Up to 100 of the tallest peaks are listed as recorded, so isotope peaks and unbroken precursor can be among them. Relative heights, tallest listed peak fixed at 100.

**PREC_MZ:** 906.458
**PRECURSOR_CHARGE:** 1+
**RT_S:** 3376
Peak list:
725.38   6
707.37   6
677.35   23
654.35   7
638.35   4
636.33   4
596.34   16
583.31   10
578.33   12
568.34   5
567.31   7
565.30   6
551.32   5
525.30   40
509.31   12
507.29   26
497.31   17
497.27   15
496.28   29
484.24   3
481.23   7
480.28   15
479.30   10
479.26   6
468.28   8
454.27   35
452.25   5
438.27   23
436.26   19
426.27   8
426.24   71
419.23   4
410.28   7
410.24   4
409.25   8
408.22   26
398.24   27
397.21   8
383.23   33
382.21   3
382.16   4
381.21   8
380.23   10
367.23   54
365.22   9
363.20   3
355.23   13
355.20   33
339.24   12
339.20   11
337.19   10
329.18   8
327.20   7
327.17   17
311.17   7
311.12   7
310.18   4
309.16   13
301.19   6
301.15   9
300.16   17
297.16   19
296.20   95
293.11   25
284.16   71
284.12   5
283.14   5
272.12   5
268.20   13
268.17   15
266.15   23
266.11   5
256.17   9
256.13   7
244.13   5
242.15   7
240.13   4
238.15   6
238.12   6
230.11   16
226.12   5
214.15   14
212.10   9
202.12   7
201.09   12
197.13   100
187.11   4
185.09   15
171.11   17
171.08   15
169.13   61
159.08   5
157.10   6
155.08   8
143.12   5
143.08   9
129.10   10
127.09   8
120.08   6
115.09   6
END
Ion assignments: 311.12 y2, 382.16 y3, 481.23 y4, 677.35 y6, 143.08 b2, 230.11 b3, 327.17 b4, 426.24 b5, 525.30 b6, 596.34 b7, 725.38 b8, 293.11 y2-H2O, 309.16 b4-H2O, 408.22 b5-H2O, 507.29 b6-H2O, 578.33 b7-H2O, 707.37 b8-H2O, 115.09 a2, 202.12 a3, 398.24 a5, 497.31 a6, 568.34 a7, 238.12 int(ASP-H2O), 256.13 int(ASP), 266.15 int(SPV-H2O), 284.16 int(SPV), 296.20 int(PVV), 300.16 int(VAE), 355.20 int(ASPV), 367.23 int(PVVA), 383.23 int(SPVV), 496.28 int(PVVAE)
ID: AASPVVAEY
Match confidence: 0.99
Next best: none close
Calculated mass: 905.4494 Da | Explained intensity: 50% | Bond coverage: 7 of 8 | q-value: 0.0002 | From protein: Lck-interacting transmembrane adapter 1 (LIME1, Q9H400) | Residues: 159-167 | Order taken from the database: none

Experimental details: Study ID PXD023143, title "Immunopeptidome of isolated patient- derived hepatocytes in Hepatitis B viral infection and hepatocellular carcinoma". The origin of the sample is Homo sapiens. Sample conditions: extract: HLA-I bound peptides (immunoprecipitation). A protease was not used on the sample before the peptides were measured. Data were collected with HCD fragmentation on Orbitrap Fusion Lumos.